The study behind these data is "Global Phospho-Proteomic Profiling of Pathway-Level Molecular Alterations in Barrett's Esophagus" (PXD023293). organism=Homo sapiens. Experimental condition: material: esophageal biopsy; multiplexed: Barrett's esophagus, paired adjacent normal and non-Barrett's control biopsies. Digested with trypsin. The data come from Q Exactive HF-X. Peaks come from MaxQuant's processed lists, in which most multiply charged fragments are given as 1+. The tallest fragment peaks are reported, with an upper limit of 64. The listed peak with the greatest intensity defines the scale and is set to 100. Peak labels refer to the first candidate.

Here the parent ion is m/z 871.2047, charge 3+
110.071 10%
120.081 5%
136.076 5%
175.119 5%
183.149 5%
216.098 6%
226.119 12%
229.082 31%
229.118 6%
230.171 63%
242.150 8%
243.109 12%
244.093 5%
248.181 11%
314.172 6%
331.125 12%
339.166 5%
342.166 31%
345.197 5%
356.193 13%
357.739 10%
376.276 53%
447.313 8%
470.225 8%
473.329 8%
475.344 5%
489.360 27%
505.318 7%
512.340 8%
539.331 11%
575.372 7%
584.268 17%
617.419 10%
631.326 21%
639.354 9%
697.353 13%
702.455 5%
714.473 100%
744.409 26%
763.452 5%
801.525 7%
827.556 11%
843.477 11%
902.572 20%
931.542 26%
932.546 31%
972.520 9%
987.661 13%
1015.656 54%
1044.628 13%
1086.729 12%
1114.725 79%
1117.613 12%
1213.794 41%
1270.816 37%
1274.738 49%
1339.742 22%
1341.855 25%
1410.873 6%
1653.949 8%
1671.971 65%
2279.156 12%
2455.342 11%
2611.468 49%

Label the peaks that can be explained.
y(1) +K(tmt) at 376.276, y(2) +L at 489.360, y(3) +Q at 617.419, y(4) +P at 714.473, y(4)(2+) at 357.739, y(5) +I at 827.556, b(1) +(tmt)-D at 345.197, b(2) +K(tmt) at 702.455, b(3) +V at 801.525, b(4) +T at 902.572, b(5) +L at 1015.656, b(6) +V at 1114.725, b(7) +V at 1213.794, b(8) +G at 1270.816, b(9) +A at 1341.855, b(12) +SQD at 1671.971, b(10)-H2O at 1410.873, b(12)-H2O at 1653.949, a(5) at 987.661, a(6) at 1086.729, SQ internal at 216.098, PQ internal at 226.119, DI internal at 229.118, QL internal at 242.150, QD internal at 244.093, SQD internal at 331.125, intact tag at 230.171

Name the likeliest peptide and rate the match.
(tmt)-DK(tmt)VTLVVGASQDIIPQLK(tmt) - near certain, 99%